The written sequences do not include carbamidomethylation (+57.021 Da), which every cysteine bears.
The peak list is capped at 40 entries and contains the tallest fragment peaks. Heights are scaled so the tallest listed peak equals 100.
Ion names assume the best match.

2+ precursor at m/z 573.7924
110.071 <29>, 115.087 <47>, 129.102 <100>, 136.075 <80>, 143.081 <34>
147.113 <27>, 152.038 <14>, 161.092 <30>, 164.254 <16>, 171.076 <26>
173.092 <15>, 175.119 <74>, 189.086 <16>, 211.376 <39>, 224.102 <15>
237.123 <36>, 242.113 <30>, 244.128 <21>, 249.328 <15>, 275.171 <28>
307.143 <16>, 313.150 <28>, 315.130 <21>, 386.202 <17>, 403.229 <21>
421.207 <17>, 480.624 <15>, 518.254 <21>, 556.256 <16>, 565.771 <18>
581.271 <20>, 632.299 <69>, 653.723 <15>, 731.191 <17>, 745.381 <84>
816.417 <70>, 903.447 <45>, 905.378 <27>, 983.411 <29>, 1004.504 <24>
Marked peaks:
- a2, 115.09
- y1-H2O, 129.10
- b2, 143.08
- y1, 147.11
- internal TS-CO, 161.09
- internal TS-H2O, 171.08
- internal AT, 173.09
- internal TS, 189.09
- b3, 244.13
- y3, 275.17
- b4-H2O, 313.15
- y4-NH3, 386.20
- y4, 403.23
- y5, 518.25
- y6, 632.30
- y7, 745.38
- y8, 816.42
- y9, 903.45
- y10, 1004.50
Assignment: AATSAINDQGAK 99%
Modifications: none
Theoretical neutral mass: 1145.5677 Da
Matched intensity: 56%
Backbone bonds with an ion: 9 of 11
Neutral mass: 1145.570 Da
Residues the ladder does not order: G10-A11

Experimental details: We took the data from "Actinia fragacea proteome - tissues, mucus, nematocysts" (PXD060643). The sample analysed here came from Actinia fragacea. Sample details: material: nematocysts; extract: SDT buffer protein extract, trypsin digest. Proteolysis was carried out with trypsin. The spectra were recorded on Q Exactive HF.